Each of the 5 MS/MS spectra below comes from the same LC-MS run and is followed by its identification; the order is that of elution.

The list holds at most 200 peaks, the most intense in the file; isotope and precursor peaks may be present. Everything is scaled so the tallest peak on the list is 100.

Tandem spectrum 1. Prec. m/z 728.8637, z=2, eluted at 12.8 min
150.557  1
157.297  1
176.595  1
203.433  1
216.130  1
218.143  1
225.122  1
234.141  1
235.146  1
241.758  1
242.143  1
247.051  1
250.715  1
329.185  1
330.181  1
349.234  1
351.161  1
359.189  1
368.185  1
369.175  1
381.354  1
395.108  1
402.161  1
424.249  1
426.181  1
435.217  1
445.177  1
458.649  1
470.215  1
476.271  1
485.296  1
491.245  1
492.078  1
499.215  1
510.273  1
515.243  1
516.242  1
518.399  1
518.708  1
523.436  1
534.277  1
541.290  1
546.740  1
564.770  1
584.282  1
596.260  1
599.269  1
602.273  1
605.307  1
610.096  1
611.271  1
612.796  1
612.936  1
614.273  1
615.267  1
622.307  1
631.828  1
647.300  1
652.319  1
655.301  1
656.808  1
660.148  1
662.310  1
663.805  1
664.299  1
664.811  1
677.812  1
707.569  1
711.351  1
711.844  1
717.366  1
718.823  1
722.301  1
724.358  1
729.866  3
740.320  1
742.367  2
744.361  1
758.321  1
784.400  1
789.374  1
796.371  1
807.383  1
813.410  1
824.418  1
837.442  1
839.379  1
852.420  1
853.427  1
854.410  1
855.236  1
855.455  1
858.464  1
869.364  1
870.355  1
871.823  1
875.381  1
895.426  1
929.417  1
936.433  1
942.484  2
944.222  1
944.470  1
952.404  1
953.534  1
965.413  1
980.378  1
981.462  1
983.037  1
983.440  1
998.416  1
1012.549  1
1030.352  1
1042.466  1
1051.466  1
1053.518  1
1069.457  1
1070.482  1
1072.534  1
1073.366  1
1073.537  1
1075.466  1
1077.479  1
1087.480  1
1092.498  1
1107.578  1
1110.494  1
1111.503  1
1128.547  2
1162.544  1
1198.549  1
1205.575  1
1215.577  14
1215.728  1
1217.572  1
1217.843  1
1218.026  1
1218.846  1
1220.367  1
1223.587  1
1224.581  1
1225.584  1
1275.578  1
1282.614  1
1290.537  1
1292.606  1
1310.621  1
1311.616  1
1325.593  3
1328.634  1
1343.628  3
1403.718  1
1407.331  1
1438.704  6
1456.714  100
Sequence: LQSGESLHEELSK
Est. probability: 99%
Calculated monoisotopic mass: 1455.7205 Da
Precursor mass error: -5.3 ppm
Cleavages seen: 11 of 12
From protein: Aminotransferase (PDIGIT_LOCUS7245, A0A9W4XQW4)
Fragment ions: 216.130 [y2-H2O]; 225.122 [b2-NH3]; 234.141 [y2]; 235.146 [y2 isotope]; 329.185 [b3]; 368.185 [b4-H2O]; 369.175 [b4-NH3]; 476.271 [y4]; 515.243 [b5]; 516.242 [b5 isotope]; 546.740 [b10-H2O²⁺]; 564.770 [y10²⁺]; 602.273 [b6]; 605.307 [y5]; 647.300 [b12-NH3²⁺]; 663.805 [y12-NH3²⁺]; 724.358 [y6-H2O]; 742.367 [y6]; 824.418 [a8]; 837.442 [y7-H2O]; 852.420 [b8]; 853.427 [b8 isotope]; 855.455 [y7]; 942.484 [y8]; 981.462 [b9]; 1053.518 [y9-H2O]; 1092.498 [b10-H2O]; 1110.494 [b10]; 1111.503 [b10 isotope]; 1128.547 [y10]; 1198.549 [y11-NH3]; 1205.575 [b11-H2O]; 1215.577 [y11]; 1223.587 [b11]; 1224.581 [b11 isotope]; 1225.584 [b11 2nd isotope]; 1282.614 [a12]; 1292.606 [b12-H2O]; 1310.621 [b12]; 1343.628 [y12]; 1456.714 [precursor]

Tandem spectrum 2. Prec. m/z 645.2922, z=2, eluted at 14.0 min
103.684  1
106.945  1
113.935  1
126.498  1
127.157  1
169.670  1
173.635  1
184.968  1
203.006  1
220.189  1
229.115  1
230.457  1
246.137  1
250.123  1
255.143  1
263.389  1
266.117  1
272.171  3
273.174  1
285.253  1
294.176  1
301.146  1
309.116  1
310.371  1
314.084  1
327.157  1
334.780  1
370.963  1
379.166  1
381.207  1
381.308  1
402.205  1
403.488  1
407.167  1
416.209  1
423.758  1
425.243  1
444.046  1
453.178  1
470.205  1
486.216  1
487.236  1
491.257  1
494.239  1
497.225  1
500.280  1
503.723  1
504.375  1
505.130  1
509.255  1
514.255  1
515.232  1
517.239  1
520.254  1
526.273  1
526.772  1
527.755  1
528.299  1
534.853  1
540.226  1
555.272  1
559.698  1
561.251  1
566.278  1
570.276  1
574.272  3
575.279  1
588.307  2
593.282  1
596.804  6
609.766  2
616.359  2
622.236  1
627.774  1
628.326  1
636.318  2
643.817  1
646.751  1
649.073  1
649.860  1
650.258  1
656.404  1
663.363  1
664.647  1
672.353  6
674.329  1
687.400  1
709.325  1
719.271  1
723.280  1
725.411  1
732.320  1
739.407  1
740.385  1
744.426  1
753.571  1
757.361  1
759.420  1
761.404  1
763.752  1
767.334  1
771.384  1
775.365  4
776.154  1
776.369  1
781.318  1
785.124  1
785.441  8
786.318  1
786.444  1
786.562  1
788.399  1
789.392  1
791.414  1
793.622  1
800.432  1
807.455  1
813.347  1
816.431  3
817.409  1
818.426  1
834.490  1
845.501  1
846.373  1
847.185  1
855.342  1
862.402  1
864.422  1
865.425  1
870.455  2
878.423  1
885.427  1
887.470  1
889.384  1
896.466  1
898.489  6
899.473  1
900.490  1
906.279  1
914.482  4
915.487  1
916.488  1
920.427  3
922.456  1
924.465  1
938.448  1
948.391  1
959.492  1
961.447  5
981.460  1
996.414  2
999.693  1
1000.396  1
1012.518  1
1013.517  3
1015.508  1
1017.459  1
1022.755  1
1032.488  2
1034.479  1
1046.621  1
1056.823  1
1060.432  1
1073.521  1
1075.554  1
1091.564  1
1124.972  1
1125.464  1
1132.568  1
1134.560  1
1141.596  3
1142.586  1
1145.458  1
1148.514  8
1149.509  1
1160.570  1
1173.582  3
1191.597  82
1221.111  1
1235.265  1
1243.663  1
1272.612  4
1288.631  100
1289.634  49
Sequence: AADAWEHQSFK
Est. probability: 90%
Calculated monoisotopic mass: 1288.5836 Da
Precursor mass error: -10.7 ppm
Cleavages seen: 8 of 10
From protein: Clathrin heavy chain (PDIGIT_LOCUS14676, A0A9W4XRF2)
Fragment ions: 294.176 [y2]; 381.207 [y3]; 491.257 [y4-H2O]; 515.232 [b5]; 574.272 [y9²⁺]; 609.766 [y10²⁺]; 628.326 [y5-H2O]; 757.361 [y6-H2O]; 775.365 [y6]; 776.369 [y6 isotope]; 781.318 [b7]; 961.447 [y7]; 996.414 [b9]; 1032.488 [y8]; 1125.464 [b10-H2O]

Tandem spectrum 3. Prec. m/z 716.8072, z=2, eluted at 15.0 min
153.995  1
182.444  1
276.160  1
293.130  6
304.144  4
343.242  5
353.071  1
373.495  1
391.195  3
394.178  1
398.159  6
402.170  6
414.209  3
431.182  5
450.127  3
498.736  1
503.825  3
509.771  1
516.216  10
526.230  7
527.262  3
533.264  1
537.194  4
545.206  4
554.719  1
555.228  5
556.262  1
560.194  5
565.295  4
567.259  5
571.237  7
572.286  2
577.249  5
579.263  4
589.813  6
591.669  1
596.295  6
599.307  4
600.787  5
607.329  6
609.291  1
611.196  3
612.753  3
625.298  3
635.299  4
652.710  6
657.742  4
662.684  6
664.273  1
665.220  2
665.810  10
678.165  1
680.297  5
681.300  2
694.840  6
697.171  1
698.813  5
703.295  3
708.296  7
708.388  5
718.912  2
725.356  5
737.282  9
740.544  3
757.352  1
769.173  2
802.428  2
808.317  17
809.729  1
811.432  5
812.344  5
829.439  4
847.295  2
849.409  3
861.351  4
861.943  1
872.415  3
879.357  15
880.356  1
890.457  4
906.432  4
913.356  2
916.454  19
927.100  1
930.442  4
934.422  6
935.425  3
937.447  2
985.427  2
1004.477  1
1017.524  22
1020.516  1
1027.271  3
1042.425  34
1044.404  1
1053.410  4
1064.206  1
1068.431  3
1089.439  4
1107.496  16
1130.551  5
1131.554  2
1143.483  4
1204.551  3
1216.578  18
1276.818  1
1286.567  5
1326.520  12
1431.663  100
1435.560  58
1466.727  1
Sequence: AGYVYAAC[Carbamidomethyl]ETGDR
Est. probability: 99%
Calculated monoisotopic mass: 1431.6089 Da
Precursor mass error: -6.3 ppm
Cleavages seen: 8 of 12
From protein: DNA damage-binding protein 1 (PDIGIT_LOCUS9390, A0A9W4UHX1)
Fragment ions: 391.195 [b4]; 431.182 [y4-NH3]; 571.237 [y10²⁺]; 577.249 [y5]; 625.298 [b6]; 708.296 [precursor-NH3²⁺]; 737.282 [y6]; 808.317 [y7]; 861.351 [y8-H2O]; 879.357 [y8]; 880.356 [y8 isotope]; 985.427 [b9]; 1042.425 [y9]; 1068.431 [b10-H2O]; 1143.483 [b11]; 1286.567 [y11-H2O]

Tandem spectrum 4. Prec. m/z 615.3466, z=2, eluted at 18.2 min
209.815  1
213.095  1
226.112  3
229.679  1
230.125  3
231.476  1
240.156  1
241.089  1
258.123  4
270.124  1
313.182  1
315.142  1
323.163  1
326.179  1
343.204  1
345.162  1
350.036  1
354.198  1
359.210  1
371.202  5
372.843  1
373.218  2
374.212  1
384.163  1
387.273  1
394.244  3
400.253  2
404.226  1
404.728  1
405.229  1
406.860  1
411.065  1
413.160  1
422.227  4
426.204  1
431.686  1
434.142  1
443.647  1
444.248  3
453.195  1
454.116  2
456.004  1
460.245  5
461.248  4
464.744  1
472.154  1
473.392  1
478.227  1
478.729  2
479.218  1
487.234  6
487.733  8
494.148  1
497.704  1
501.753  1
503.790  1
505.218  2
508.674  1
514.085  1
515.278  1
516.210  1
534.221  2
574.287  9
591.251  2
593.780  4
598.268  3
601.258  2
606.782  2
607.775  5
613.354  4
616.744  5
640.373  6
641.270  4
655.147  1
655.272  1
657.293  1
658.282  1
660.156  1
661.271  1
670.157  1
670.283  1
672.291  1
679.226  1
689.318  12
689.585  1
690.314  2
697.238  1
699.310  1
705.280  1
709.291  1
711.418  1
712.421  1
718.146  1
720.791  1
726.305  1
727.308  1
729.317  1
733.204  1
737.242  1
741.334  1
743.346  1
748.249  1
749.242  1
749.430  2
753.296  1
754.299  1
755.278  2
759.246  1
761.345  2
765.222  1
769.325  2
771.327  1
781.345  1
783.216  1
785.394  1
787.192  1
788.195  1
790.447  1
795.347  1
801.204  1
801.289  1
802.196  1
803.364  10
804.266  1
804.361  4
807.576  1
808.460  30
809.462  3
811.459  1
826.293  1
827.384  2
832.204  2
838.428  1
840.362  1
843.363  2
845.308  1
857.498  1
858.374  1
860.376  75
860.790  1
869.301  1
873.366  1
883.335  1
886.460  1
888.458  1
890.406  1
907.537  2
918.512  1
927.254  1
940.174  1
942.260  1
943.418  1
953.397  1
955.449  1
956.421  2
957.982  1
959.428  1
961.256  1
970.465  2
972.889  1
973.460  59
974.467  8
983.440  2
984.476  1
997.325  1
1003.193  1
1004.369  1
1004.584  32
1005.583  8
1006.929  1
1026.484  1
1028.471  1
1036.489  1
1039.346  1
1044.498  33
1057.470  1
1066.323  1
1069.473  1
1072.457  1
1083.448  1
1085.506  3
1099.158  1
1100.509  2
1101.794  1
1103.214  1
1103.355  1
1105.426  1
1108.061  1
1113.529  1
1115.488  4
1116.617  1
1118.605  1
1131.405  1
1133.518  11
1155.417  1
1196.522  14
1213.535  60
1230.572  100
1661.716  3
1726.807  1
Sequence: PQPVPAPVPTAR
Est. probability: 90%
Calculated monoisotopic mass: 1228.6928 Da
Precursor mass error: -11.5 ppm
Cleavages seen: 6 of 11
From protein: INO80 complex subunit F domain-containing protein (PDIGIT_LOCUS7579, A0A9W4XK36)
Fragment ions: 323.163 [b3]; 404.226 [b4-H2O]; 444.248 [y4]; 640.373 [y6]; 711.418 [y7]; 712.421 [y7 isotope]; 790.447 [y8-H2O]; 808.460 [y8]; 809.462 [y8 isotope]; 907.537 [y9]; 1004.584 [y10]; 1005.583 [y10 isotope]

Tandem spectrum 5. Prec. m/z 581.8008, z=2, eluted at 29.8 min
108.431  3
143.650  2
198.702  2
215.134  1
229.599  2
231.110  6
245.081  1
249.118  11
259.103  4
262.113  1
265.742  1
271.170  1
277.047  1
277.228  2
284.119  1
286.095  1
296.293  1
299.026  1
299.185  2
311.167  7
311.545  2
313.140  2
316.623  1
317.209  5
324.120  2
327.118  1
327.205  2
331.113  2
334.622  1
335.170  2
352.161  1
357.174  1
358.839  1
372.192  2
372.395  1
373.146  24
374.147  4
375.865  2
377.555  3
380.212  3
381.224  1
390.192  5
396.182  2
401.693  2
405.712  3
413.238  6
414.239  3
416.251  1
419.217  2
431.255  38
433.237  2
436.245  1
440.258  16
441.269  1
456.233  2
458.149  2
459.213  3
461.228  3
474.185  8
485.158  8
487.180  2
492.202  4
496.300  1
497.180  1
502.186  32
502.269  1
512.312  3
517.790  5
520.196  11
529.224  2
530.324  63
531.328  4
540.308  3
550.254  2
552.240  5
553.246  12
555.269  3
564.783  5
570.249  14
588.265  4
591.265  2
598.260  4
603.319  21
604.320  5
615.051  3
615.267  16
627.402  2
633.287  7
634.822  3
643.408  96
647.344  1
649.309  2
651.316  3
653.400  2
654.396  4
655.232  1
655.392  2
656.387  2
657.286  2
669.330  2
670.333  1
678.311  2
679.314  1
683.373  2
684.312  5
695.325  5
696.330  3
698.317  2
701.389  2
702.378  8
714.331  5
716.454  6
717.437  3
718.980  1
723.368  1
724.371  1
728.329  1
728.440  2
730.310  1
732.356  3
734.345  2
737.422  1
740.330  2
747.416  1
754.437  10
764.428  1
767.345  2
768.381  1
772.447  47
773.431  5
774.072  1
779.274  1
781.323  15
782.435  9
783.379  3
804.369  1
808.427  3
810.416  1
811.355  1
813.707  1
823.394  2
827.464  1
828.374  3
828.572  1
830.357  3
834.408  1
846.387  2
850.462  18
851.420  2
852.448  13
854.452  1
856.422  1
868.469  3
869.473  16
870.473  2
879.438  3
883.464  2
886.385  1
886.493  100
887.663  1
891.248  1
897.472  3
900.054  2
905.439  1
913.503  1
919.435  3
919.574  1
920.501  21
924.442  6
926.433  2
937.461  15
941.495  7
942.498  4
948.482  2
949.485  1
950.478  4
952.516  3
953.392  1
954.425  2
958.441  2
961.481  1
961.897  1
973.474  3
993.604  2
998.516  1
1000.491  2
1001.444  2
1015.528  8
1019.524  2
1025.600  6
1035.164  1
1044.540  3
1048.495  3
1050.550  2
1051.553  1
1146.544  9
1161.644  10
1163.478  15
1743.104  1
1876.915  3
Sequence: EFNELVNLGK
Est. probability: 99%
Calculated monoisotopic mass: 1161.6030 Da
Precursor mass error: -13.7 ppm
Cleavages seen: 6 of 9
From protein: Sec63-domain-containing protein (PDIGIT_LOCUS2232, A0A9W4U6D7)
Fragment ions: 249.118 [a2]; 259.103 [b2-H2O]; 317.209 [y3]; 357.174 [internal NEL]; 373.146 [b3-H2O]; 374.147 [b3-H2O isotope]; 431.255 [y4]; 492.202 [a4]; 502.186 [b4-H2O]; 520.196 [b4]; 530.324 [y5]; 531.328 [y5 isotope]; 615.267 [b5-H2O]; 633.287 [b5]; 643.408 [y6]; 714.331 [b6-H2O]; 732.356 [b6]; 754.437 [y7-H2O]; 772.447 [y7]; 828.374 [b7-H2O]; 846.387 [b7]; 868.469 [y8-H2O]; 869.473 [y8-NH3]; 870.473 [y8-NH3 isotope]; 886.493 [y8]; 1015.528 [y9-H2O]

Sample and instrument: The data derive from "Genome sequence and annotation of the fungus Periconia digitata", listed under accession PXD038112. Material from Periconia digitata was analysed. Conditions of this sample: strain: Y3 (CNCM I-4278); material: mycelium. Digestion was done with trypsin. Source instrument: timsTOF Pro.